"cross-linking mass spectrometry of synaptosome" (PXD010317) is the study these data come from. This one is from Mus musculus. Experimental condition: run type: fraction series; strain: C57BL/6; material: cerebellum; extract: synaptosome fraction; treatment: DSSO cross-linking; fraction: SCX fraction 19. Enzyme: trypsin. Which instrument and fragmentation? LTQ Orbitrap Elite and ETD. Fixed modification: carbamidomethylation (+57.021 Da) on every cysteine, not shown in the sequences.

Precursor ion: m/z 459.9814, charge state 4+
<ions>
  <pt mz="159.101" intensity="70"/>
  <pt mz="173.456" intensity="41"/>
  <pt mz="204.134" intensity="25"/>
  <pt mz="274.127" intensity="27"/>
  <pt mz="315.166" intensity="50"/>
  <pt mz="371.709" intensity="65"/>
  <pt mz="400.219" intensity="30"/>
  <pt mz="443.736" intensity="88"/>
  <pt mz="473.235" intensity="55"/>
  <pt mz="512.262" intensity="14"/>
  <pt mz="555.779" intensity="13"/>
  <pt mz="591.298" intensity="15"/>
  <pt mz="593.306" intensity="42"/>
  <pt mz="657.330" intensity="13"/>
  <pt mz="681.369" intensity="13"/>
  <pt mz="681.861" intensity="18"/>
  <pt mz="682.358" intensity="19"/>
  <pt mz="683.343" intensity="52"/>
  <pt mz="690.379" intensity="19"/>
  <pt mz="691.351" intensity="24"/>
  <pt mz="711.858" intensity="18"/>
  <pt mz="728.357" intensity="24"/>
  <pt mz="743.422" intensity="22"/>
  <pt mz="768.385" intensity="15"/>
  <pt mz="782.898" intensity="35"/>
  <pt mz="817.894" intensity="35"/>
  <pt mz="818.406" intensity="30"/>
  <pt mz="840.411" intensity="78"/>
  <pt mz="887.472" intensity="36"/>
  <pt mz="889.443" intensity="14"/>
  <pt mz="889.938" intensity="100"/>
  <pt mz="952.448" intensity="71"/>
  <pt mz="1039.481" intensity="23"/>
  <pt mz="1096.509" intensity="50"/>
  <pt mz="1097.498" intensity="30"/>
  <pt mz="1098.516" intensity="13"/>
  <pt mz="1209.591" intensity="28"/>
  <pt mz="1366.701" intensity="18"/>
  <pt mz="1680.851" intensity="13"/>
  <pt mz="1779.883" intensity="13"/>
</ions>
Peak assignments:
- 443.736: z8++
- 840.411: c17++
- 952.448: c10
- 159.101: z1
- 371.709: z6++
- 473.235: c5
- 683.343: c14++
- 1096.509: c12
- 315.166: z5++
- 887.472: z8+H
- 817.894: z16++
- 782.898: c16++
- 400.219: z7++
- 1209.591: c13
- 274.127: z2
- 204.134: c2
- 728.357: c8
- 1039.481: c11
- 743.422: z6+H
- 711.858: z14++
- 591.298: z11++
- 512.262: z9++
- 657.330: c7
- 555.779: z10++
Suggested sequence: SVDPGSPASHSGLRAQDR [near certain]
Formula: C74H121N27O28 | Calculated mass: 1835.8874 Da | Matched intensity: 69% | Taxon: Mus musculus | Observed mass: 1835.896 Da | Residues the ladder does not order: S1-V2, D3-P4, S6-P7, A15-Q16